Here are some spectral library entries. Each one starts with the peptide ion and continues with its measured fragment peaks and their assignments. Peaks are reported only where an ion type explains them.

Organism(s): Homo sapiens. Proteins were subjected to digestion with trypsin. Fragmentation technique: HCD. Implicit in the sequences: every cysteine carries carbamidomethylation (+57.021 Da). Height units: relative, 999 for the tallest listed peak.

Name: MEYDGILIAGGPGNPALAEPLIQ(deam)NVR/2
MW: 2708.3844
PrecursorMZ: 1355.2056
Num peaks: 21
175.119 179 y1+
261.090 173 b2+
284.197 124 GIL internal
286.139 125 DGI internal
388.231 135 y3+
399.224 127 DGIL internal
517.274 181 y4+
709.284 246 b6+
840.498 693 y7+
935.448 92 b8+
969.541 250 y8+
1040.577 303 y9+
1153.663 180 y10+
1321.755 999 y12+
1435.803 101 y13+
1589.870 468 y15+
1646.892 312 y16+
1703.913 735 y17+
1774.953 925 y18+
1888.042 307 y19+
2001.117 143 y20+
Reliability: 0.98

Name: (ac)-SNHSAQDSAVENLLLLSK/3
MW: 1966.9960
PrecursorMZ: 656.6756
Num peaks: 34
147.113 92 y1+
229.119 103 VE internal
234.145 386 y2+
244.094 78 b2+
347.230 310 y3+
382.653 69 b7-H2O++
426.168 175 b8-H2O++
435.173 165 b8++
460.314 330 y4+
461.687 297 b9-H2O++
470.693 239 b9++
511.224 76 b10-H2O++
514.824 124 y9++
520.228 106 b10++
573.399 439 y5+
584.749 66 b11++
641.768 86 b12++
667.281 96 b6+
686.482 148 y6+
689.305 125 b13-H2O++
698.311 245 b13++
754.853 87 b14++
782.309 109 b7+
800.526 558 y7+
851.328 154 b8-H2O+
869.339 131 b8+
911.561 61 y8-H2O+
912.548 128 y8-NH3+
922.368 377 b9-H2O+
929.569 999 y8+
940.377 663 b9+
1028.637 411 y9+
1039.448 148 b10+
1099.677 116 y10+
Reliability: 0.99

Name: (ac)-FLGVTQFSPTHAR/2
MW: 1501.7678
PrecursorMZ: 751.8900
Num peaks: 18
120.081 74 imm(F)
175.119 175 y1+
183.114 45 VT-H2O internal
201.123 89 VT internal
230.114 36 TQ internal
246.156 82 y2+
303.172 349 b2+
360.192 999 b3+
459.262 206 b4+
463.231 67 y8-H2O++
542.297 79 b5-H2O+
560.314 69 b5+
581.316 247 y5+
650.331 54 y6-H2O+
668.348 365 y6+
815.415 376 y7+
943.475 242 y8+
1044.525 582 y9+
Reliability: 0.99

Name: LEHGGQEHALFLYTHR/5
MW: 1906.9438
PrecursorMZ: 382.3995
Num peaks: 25
110.073 268 imm(H)
120.082 464 imm(F)
136.077 970 imm(Y)
175.121 312 y1+
215.141 60 a2+
221.106 123 TH-H2O internal
233.168 149 LF-CO internal
239.116 51 TH internal
249.100 202 EH-H2O internal
261.162 86 LF internal
267.111 123 EH internal
294.170 54 y2-H2O+
312.181 414 y2+
395.220 57 y3-H2O+
413.229 999 y3+
471.217 55 b9-H2O++
480.225 83 b9++
536.770 102 b10++
558.285 73 y4-H2O+
576.294 618 y4+
610.303 85 b11++
689.379 145 y5+
751.341 52 b7+
836.449 51 y6+
941.427 60 b9-H2O+
Reliability: 0.99

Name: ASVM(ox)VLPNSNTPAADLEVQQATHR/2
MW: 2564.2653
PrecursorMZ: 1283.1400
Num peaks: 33
175.119 123 y1+
247.111 162 VM(ox) internal
312.178 100 y2+
360.195 118 M(ox)VL internal
387.170 116 b4-H2O+
405.180 256 b4+
413.225 113 y3+
440.249 125 b5-CH4SO+
476.255 148 a5+
484.264 144 y4+
486.239 207 b5-H2O+
504.249 418 b5+
514.227 117 PNSNT internal
553.332 186 b6-CH4SO+
589.335 107 a6+
599.324 158 b6-H2O+
612.322 106 y5+
617.331 160 b6+
740.382 219 y6+
839.451 206 y7+
968.492 117 y8+
974.979 668 y18++
1031.520 213 y19++
1081.577 386 y9+
1196.609 149 y10+
1251.143 524 p-CH4SO++
1267.636 103 y11+
1274.143 154 p-H2O++
1274.634 300 p-NH3++
1435.726 725 y13+
1737.854 139 y16+
1931.922 158 y18-NH3+
1948.955 999 y18+
Reliability: 0.99